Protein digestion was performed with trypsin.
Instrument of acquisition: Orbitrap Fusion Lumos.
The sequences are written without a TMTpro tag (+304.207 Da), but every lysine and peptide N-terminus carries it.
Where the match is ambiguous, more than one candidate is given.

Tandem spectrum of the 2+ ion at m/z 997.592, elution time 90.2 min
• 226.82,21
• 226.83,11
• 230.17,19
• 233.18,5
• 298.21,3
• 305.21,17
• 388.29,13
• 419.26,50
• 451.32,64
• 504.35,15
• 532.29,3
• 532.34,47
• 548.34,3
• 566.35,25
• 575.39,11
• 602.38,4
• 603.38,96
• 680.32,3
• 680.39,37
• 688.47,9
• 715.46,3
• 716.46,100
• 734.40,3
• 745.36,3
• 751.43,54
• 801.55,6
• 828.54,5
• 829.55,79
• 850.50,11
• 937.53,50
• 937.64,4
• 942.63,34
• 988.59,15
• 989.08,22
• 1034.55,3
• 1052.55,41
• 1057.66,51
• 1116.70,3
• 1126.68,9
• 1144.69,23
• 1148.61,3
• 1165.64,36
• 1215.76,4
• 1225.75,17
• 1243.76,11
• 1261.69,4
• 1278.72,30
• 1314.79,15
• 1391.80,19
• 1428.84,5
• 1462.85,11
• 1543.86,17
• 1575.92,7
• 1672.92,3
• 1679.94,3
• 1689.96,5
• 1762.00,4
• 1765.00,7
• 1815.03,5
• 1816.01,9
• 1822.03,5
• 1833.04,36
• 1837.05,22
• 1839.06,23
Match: NLALLLDSVANDK
Reliability: very high, 99%
Calculated monoisotopic mass: 1993.1705 Da
Share of listed intensity explained: 83%
Residues whose order the peaks leave open: none
Ion assignments: 298.21 is int(LAL), 305.21 is whole tag, 419.26 is b1+, 451.32 is y1+, 504.35 is a2+, 532.34 is b2+, 548.34 is y2-H2O+, 566.35 is y2+, 575.39 is a3+, 603.38 is b3+, 680.39 is y3+, 688.47 is a4+, 716.46 is b4+, 734.40 is y4-NH3+, 751.43 is y4+, 801.55 is a5+, 829.55 is b5+, 850.50 is y5+, 937.53 is y6+, 942.63 is b6+, 988.59 is precursor-H2O++, 989.08 is precursor-NH3++, 1034.55 is y7-H2O+, 1052.55 is y7+, 1057.66 is b7+, 1126.68 is b8-H2O+, 1144.69 is b8+, 1148.61 is y8-NH3+, 1165.64 is y8+, 1215.76 is a9+, 1225.75 is b9-H2O+, 1243.76 is b9+, 1261.69 is y9-NH3+, 1278.72 is y9+, 1314.79 is b10+, 1391.80 is y10+, 1428.84 is b11+, 1462.85 is y11+, 1543.86 is b12+, 1575.92 is y12+